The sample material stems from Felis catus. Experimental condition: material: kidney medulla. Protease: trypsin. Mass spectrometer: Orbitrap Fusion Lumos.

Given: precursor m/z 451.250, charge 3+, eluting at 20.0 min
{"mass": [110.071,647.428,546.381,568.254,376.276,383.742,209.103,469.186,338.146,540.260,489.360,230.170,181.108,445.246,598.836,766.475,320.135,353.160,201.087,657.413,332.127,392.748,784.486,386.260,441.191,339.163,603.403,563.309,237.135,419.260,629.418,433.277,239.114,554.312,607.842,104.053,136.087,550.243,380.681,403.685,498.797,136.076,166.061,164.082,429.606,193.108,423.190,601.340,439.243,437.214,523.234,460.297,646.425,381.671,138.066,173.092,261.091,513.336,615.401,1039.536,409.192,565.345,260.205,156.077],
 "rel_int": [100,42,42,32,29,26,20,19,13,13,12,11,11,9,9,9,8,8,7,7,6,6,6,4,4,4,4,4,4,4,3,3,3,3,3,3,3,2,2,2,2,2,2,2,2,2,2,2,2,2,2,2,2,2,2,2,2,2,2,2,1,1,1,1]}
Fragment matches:
mz,ion
376.276,y1 +K[TMT6plex]
489.360,y2 +L
546.381,y3 +G
647.428,y4 +T
784.486,y5 +H
392.748,y5 2+
607.842,y9 2+
209.103,b2 +HA
338.146,b3 +E
469.186,b4 +M
568.254,b5 +V
353.160,b6 2+ +H
403.685,b7 2+ +T
629.418,y4-H2O
766.475,y5-H2O
383.742,y5-H2O 2+
433.277,y6-H2O 2+
498.797,y7-H2O 2+
598.836,y9-H2O 2+
320.135,b3-H2O
550.243,b5-H2O
423.190,b8-H2O 2+
181.108,a2
441.191,a4
540.260,a5
445.246,p-H2O 3+
173.092,internal AE-CO
201.087,internal AE
237.135,internal VH
239.114,internal HT
261.091,internal EM
332.127,internal AEM
104.053,imm(M)
110.071,imm(H)
230.170,tag ion
Peptide: HAEMVHTGLK[TMT6plex] (confident)
Mods: a TMT 6/10/11-plex tag on K10
Elemental formula: C56[13C]4H99N16[15N]O16S
Monoisotopic mass: 1350.7281 Da
Intensity explained: 87%
Backbone bonds with an ion: 9 of 9
Protein's organism: Felis catus
Observed mass: 1350.728 Da
Residues whose order the peaks leave open: none